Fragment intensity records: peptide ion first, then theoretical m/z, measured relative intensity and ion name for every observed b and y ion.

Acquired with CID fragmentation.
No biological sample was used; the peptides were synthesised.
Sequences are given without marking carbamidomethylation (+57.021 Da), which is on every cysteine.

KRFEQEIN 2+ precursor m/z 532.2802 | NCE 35
246.14	60	y2
285.20	40	b2
345.19	30	b5++
409.71	120	b6++
432.27	30	b3
466.25	999	b7++
468.23	10	y7++
503.25	40	y4
561.31	80	b4
689.37	60	b5
779.36	10	y6
818.42	150	b6
931.50	150	b7
935.46	20	y7

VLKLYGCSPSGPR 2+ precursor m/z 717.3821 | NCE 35
272.17	30	y2
300.66	20	y6++
329.19	40	y3
337.72	20	b6++
341.25	80	b3
416.23	40	y4
417.73	20	b7++
454.34	380	b4
461.25	20	b8++
490.72	10	y9++
513.28	140	y5
547.26	40	y10++
553.29	30	b10++
581.80	20	b11++
600.31	140	y6
611.31	849	y11++
617.40	250	b5
630.33	30	b12++
667.85	80	y12++
674.42	160	b6
760.34	100	y7
817.36	719	y8
834.45	60	b7
921.49	70	b8
980.43	999	y9
1018.54	10	b9
1093.51	529	y10
1105.57	20	b10
1162.59	30	b11
1221.60	70	y11
1259.65	40	b12

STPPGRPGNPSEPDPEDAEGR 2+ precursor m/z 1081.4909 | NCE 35
432.22	90	y4
547.25	50	y5
773.34	839	y7
861.89	20	y16++
864.43	30	b9
985.42	70	y9
987.45	30	y19++
1037.97	10	y20++
1177.56	110	b12
1201.50	20	y11
1298.55	30	y12
1389.64	999	b14
1566.67	30	y15
1615.73	30	b16
1730.76	130	b17
1930.84	20	b19